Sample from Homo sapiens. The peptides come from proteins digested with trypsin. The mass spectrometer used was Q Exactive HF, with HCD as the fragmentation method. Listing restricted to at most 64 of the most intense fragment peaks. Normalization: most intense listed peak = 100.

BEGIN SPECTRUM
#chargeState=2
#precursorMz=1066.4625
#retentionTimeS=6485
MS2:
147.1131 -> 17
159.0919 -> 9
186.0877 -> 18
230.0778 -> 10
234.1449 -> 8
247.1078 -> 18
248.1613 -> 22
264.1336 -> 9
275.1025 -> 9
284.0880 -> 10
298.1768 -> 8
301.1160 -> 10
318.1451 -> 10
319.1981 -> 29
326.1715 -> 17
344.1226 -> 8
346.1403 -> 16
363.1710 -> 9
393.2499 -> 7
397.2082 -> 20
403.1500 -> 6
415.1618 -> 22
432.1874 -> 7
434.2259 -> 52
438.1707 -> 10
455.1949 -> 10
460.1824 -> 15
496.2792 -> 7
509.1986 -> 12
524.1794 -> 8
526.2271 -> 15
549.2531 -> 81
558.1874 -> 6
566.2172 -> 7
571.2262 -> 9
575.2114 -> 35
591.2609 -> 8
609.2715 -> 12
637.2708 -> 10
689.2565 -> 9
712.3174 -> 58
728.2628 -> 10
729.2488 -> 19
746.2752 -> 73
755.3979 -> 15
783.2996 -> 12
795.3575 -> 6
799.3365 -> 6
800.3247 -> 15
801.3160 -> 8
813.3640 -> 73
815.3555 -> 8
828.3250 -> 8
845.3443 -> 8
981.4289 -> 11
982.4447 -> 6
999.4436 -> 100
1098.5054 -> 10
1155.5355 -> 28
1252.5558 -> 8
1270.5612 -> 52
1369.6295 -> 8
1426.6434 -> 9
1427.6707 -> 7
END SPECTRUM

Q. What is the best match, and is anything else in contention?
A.
* QYANDNGVDGVWTYDDATK [0.99]

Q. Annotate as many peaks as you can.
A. 999.4436 = y8; 549.2531 = y5; 813.3640 = y7; 746.2752 = b7-NH3; 712.3174 = y6; 1270.5612 = y11; 434.2259 = y4; 575.2114 = b5-NH3; 319.1981 = y3; 1155.5355 = y10; 248.1613 = y2; 186.0877 = int AN; 147.1131 = y1; 346.1403 = b3-NH3; 460.1824 = b4-NH3; 981.4289 = y8-H2O; 230.0778 = int ND; 301.1160 = int AND; 1098.5054 = y9; 159.0919 = W immonium; 264.1336 = a2; 1426.6434 = y13; 363.1710 = b3; 275.1025 = b2-NH3; 689.2565 = b6-NH3; 1369.6295 = y12; 845.3443 = b8-NH3; 1252.5558 = y11-H2O; 344.1226 = int NDN; 795.3575 = y7-H2O; 403.1500 = int DDAT

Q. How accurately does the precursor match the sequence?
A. Since the calculated m/z is 1066.4638, the error works out to -1.2 ppm.

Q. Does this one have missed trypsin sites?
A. There are none.